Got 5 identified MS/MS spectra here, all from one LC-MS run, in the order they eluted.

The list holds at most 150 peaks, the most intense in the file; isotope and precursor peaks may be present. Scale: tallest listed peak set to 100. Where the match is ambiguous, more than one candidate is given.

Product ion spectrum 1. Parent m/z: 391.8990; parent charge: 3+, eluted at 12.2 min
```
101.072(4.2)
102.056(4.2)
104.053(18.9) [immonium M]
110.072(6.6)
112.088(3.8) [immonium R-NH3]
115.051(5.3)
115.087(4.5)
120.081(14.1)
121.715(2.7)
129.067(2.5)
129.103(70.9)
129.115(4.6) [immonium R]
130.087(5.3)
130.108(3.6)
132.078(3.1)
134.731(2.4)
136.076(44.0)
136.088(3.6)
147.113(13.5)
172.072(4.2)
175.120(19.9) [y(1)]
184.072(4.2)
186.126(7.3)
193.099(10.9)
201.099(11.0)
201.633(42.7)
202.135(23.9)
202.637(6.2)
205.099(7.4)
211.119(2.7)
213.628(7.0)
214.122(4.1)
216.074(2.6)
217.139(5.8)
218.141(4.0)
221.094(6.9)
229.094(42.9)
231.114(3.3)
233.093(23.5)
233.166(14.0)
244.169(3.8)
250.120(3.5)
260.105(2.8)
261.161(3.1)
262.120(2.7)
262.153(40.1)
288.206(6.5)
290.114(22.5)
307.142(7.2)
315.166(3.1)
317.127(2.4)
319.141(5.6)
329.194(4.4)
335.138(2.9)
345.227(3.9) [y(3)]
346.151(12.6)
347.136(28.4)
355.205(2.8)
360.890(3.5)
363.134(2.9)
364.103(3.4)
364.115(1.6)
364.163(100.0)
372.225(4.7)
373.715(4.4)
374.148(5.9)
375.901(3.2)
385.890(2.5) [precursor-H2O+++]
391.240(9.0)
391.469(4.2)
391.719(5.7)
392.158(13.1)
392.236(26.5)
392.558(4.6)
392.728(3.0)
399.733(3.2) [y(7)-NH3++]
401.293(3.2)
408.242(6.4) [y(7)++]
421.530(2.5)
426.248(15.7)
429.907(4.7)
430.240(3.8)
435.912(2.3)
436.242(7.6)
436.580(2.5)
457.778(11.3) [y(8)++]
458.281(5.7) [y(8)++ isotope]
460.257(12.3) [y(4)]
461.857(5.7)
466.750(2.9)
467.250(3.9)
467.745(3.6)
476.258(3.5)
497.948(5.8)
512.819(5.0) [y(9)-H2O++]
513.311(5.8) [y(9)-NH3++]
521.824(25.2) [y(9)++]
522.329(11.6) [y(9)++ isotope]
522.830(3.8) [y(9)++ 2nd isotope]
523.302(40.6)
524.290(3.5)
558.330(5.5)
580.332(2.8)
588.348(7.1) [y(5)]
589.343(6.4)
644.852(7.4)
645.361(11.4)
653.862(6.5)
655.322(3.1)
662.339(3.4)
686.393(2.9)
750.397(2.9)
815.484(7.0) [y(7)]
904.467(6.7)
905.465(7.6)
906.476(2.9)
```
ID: MKVNLKDVAR - 0.90

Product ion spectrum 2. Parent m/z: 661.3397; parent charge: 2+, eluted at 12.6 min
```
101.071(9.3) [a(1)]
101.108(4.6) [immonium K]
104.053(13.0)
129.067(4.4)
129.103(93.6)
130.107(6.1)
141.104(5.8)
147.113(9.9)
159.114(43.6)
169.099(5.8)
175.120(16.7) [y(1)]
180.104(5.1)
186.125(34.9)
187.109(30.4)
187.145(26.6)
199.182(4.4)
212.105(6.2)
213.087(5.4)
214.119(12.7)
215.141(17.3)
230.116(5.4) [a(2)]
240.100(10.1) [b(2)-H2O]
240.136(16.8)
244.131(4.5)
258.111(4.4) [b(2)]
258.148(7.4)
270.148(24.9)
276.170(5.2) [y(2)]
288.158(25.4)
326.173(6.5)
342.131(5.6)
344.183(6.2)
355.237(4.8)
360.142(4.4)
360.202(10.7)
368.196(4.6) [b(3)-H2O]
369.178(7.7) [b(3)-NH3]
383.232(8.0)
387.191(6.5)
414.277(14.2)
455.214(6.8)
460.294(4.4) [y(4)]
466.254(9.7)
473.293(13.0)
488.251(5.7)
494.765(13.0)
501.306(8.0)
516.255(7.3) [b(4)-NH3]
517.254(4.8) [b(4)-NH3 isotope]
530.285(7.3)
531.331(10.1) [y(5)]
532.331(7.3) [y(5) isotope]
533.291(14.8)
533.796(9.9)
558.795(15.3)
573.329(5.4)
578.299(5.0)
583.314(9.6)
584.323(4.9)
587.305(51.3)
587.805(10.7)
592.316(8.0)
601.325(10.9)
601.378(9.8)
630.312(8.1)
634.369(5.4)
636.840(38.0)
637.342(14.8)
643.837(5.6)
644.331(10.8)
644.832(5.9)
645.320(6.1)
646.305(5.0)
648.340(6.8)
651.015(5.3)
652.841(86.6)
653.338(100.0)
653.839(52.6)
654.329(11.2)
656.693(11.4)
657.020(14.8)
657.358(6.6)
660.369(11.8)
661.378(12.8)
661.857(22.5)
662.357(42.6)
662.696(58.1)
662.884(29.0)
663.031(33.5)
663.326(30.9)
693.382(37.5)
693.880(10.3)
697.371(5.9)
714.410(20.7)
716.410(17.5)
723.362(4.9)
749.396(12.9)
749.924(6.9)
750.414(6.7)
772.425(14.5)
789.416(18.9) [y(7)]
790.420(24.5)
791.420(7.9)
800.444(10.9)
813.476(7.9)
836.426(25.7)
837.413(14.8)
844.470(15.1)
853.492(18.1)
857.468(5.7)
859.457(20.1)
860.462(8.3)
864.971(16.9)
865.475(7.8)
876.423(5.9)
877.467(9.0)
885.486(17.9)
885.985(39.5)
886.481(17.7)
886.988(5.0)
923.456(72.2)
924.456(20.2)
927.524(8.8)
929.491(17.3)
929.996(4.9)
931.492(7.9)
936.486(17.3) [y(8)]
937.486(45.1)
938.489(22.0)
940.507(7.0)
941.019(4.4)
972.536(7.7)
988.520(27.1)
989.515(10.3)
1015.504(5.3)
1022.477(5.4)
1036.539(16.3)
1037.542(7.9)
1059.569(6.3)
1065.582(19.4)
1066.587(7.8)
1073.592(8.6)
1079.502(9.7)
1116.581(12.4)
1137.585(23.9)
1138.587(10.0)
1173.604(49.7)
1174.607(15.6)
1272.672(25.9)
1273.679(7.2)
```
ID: QEKFEEAAITR - 0.90

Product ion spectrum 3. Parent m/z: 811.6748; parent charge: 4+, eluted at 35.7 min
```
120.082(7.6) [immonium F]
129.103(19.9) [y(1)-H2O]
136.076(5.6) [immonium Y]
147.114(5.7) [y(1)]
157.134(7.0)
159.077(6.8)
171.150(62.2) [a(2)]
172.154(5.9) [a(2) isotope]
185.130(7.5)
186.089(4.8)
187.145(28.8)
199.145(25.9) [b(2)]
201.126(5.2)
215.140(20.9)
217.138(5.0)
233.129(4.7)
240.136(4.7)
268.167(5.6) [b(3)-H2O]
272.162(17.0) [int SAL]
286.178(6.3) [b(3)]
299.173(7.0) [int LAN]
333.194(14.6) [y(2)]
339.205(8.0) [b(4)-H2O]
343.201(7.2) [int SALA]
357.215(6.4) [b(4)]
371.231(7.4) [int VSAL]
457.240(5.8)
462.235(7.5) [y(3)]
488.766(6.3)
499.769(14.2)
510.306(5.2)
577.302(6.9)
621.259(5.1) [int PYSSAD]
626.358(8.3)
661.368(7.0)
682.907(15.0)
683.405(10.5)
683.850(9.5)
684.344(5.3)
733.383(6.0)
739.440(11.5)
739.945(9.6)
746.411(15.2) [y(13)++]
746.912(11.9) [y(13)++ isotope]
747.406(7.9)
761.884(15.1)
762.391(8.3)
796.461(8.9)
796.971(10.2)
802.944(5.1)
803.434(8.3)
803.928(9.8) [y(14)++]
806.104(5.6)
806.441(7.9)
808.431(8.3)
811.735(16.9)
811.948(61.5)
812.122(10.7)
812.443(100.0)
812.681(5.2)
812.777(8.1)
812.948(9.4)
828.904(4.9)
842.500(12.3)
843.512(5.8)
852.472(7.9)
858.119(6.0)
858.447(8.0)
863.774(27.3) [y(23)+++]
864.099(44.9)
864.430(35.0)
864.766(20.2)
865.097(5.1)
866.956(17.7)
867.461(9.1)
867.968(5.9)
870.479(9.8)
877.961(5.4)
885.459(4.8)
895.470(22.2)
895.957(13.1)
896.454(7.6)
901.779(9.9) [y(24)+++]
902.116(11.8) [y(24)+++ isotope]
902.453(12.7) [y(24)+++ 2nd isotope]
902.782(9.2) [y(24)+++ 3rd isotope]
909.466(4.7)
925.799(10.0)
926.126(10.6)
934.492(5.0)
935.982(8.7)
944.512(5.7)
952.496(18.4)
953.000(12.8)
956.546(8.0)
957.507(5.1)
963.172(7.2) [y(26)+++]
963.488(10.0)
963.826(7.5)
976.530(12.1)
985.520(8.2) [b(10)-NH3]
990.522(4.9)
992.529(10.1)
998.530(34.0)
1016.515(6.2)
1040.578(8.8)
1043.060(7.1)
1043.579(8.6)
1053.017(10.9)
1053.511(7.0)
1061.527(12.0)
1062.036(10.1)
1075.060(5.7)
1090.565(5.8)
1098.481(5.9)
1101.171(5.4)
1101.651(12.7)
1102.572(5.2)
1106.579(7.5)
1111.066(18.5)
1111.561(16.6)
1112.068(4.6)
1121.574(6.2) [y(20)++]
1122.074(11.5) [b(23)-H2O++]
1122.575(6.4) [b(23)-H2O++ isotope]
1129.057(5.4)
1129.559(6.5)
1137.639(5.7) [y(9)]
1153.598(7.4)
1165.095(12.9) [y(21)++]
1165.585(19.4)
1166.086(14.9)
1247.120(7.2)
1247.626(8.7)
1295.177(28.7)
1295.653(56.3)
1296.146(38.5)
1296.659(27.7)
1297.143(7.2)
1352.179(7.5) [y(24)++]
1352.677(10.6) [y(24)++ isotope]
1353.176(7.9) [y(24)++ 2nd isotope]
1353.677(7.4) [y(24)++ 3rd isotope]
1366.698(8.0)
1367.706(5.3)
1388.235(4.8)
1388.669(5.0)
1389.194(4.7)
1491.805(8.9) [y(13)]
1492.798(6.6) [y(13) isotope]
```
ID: VVSALANPYSSADFSKDPVGTGPFKFVEWK - 0.90

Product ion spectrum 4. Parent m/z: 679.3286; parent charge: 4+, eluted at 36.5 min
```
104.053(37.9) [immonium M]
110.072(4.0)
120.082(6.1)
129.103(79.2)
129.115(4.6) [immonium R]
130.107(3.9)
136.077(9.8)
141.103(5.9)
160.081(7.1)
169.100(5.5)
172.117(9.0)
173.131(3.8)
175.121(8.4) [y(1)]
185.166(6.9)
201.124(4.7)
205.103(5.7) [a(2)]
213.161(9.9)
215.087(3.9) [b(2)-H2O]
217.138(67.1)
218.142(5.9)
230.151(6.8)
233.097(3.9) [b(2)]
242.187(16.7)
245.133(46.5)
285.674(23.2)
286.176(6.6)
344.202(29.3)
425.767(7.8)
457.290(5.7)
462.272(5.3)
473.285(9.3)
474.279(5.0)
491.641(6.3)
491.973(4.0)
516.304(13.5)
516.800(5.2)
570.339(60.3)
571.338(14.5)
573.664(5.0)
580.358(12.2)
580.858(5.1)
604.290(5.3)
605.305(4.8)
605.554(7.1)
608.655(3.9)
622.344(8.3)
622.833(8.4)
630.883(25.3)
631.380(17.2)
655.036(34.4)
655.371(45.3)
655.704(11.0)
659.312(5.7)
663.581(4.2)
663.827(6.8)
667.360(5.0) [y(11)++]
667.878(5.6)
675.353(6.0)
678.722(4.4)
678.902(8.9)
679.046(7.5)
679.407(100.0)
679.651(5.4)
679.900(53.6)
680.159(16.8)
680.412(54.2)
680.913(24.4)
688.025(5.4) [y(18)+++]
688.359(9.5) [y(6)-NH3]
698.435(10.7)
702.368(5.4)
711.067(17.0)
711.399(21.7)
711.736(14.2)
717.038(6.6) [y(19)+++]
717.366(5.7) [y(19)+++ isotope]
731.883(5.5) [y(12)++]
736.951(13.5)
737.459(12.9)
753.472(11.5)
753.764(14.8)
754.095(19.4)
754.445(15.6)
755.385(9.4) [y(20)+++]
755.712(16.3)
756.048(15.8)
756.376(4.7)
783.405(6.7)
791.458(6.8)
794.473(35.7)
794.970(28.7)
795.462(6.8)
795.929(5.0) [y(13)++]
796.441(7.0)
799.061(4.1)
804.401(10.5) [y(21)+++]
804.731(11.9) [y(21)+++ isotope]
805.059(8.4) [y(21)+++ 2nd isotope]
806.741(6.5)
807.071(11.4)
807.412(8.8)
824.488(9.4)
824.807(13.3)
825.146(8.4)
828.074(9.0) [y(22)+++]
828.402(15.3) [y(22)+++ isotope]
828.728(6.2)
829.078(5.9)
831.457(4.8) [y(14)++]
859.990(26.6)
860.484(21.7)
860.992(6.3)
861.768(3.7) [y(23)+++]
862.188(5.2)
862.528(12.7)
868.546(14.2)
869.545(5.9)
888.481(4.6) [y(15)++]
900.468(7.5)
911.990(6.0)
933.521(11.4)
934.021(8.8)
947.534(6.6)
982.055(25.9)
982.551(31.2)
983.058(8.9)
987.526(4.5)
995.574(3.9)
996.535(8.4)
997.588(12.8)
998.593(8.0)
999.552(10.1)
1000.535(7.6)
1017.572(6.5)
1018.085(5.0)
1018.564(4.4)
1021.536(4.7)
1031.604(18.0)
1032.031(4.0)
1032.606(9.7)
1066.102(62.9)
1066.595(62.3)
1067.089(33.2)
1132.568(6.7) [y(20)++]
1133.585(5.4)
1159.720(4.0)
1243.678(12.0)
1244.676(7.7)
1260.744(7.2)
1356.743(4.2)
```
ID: MTAM[Oxidation]DSATNNAKEMIDRLTLAMNR - 0.85
Looks chimeric with: MLVLKPAPFMDIVTKYGIKPGAVAR [z=4] - 245.13 = b(2) | 344.20 = b(3) | 457.29 = b(4) | 473.29 = y(5) | 570.34 = y(6) | 698.44 = y(7) | 753.47 = b(7) | 868.55 = y(9) | 1031.60 = y(10)

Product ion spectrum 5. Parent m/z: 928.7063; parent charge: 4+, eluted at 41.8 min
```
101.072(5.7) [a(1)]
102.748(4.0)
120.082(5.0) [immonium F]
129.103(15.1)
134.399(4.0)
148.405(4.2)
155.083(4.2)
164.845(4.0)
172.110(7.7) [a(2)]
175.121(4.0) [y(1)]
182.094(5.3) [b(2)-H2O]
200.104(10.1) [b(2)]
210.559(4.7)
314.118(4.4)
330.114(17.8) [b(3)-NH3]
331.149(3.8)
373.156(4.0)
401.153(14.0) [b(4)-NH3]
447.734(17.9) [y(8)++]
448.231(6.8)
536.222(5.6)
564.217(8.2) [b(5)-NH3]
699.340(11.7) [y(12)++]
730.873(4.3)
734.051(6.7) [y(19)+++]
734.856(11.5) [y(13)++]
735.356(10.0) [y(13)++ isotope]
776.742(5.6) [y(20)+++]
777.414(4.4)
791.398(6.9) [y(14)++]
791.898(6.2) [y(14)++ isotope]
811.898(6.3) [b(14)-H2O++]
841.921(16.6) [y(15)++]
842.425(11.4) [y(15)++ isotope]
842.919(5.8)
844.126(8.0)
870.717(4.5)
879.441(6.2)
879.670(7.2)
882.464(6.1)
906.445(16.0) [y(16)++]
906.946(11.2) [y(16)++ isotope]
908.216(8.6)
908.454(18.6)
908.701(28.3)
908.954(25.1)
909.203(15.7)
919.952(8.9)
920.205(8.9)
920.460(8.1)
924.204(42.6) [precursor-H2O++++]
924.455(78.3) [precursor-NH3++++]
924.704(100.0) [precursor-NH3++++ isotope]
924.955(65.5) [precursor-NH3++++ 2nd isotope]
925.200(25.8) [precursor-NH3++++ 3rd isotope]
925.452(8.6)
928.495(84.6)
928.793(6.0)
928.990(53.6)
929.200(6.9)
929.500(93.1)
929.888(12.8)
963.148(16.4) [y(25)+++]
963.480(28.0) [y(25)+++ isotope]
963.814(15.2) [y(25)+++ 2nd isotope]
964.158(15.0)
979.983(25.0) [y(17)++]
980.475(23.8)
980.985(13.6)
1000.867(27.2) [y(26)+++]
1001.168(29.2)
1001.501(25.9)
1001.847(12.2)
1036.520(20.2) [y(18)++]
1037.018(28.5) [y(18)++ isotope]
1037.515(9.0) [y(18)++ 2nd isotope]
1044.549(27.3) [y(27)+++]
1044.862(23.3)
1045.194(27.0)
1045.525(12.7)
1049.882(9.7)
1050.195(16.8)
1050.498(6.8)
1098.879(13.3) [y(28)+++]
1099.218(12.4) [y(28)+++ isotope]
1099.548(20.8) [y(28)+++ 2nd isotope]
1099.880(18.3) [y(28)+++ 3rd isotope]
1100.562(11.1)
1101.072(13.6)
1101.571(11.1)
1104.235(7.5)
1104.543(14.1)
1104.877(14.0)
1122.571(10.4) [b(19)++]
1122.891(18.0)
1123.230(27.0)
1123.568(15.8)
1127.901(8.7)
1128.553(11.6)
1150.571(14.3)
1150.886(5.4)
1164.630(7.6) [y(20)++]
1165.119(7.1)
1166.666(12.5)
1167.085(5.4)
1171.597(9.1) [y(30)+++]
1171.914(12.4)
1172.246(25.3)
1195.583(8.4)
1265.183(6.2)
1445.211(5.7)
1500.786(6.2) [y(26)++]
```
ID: QAM[Oxidation]AYMLDEDTVKKLFETIAPQYDGRQGGYTR - 0.90

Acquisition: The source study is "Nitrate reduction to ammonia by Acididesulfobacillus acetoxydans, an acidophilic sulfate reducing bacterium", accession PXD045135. Material from Acididesulfobacillus acetoxydans was analysed. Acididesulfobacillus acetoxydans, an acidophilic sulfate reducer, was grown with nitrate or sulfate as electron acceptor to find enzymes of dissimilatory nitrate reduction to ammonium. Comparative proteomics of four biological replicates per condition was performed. Sample details: strain: DSM 29876; material: cells; medium: anoxic basal medium with glycerol and yeast extract; time: mid-exponential phase; treatment: sulfate as electron acceptor (20 mM sulfate). The protease used was trypsin. Spectra were recorded on Orbitrap Exploris 480 using HCD fragmentation.